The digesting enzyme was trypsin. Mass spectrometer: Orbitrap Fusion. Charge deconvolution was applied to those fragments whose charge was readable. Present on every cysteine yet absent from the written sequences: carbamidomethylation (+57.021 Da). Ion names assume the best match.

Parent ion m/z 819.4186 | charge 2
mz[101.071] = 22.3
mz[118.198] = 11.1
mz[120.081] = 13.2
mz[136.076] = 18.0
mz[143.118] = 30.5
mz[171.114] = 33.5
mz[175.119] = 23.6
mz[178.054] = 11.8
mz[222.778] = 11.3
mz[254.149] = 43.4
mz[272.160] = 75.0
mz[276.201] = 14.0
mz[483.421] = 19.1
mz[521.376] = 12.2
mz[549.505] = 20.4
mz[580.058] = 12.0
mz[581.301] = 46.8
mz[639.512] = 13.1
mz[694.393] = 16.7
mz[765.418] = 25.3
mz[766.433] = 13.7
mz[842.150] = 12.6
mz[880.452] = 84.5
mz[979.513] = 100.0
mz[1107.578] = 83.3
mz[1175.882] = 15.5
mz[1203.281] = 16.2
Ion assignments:
101.071: Imm-Q
120.081: Imm-F
143.118: a2
171.114: b2
175.119: y1
254.149: b3-H2O
272.160: b3
581.301: y5
694.393: y6
765.418: y7
880.452: y8
979.513: y9
1107.578: y10
Candidate sequences:
1) GLTMQQVDAIFSATR [99%]
Elemental formula: C70H116N20O23S
Precursor mass error: -1.0 ppm
Intensity explained: 75%
Bond coverage: 9 of 14
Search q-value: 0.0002
Precursor neutral mass: 1636.823 Da